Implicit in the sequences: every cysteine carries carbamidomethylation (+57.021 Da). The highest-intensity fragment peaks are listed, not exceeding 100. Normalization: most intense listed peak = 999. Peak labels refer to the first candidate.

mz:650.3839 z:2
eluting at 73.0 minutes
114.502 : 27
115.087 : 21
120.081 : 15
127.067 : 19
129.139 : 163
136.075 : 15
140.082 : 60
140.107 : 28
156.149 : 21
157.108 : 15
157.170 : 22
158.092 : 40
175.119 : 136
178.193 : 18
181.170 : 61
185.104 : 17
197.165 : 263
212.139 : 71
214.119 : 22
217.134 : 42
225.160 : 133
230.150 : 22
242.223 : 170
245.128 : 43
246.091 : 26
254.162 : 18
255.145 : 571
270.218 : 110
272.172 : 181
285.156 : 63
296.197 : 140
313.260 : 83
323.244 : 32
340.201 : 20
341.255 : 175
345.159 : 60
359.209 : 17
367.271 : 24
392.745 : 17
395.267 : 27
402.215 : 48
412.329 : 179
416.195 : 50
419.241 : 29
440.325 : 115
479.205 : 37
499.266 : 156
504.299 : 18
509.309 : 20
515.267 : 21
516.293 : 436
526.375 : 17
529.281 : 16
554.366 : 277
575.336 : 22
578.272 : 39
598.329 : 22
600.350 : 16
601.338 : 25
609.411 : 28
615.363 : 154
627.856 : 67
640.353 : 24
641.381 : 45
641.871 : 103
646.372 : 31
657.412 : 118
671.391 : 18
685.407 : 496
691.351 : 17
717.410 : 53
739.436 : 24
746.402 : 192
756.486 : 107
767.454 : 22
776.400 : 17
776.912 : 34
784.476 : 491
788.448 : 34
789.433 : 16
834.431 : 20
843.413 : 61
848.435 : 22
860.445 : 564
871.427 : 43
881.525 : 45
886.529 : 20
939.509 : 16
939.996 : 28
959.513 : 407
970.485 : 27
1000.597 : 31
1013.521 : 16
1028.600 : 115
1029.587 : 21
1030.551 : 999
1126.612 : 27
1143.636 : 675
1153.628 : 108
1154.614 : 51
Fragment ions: {"120.081": "imm(F)", "129.139": "a1", "157.108": "y1-H2O", "158.092": "y1-NH3", "175.119": "y1", "214.119": "int VN", "217.134": "int PF-CO", "242.223": "a2", "245.128": "int PF", "246.091": "int NM", "254.162": "y2-H2O", "255.145": "y2-NH3", "270.218": "b2", "272.172": "y2", "285.156": "int AVN", "313.260": "a3", "323.244": "b3-H2O", "341.255": "b3", "345.159": "int VNM", "392.745": "b7 2+", "402.215": "y3-NH3", "412.329": "a4", "416.195": "int AVNM", "419.241": "y3", "440.325": "b4", "499.266": "y4-NH3", "516.293": "y4", "526.375": "a5", "554.366": "b5", "598.329": "y5-NH3", "615.363": "y5", "641.381": "precursor-H2O 2+", "641.871": "precursor-NH3 2+", "657.412": "a6", "685.407": "b6", "746.402": "y6", "756.486": "a7", "767.454": "b7-NH3", "784.476": "b7", "843.413": "y7-NH3", "860.445": "y7", "881.525": "b8", "959.513": "y8", "1000.597": "a9", "1013.521": "y9-NH3", "1028.600": "b9", "1030.551": "y9", "1126.612": "y10-NH3", "1143.636": "y10"}
Shortlist:
1) (me2)-KLAVNMVPFPR - 0.50
2) K(me2)LAVNMVPFPR - 0.40
Observed mass: 1298.753 Da

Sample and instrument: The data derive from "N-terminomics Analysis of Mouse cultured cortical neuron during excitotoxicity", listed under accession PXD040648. Biological source: Mus musculus. Recorded for this sample: strain: C57BL/6; material: primary cortical neurons (embryonic, 7 days in vitro); medium: neurobasal medium with B27; extract: N-terminal peptide enrichment (TAILS); fraction: fraction 2. The enzyme used for digestion was trypsin. How were the spectra acquired? On LTQ Orbitrap, using HCD.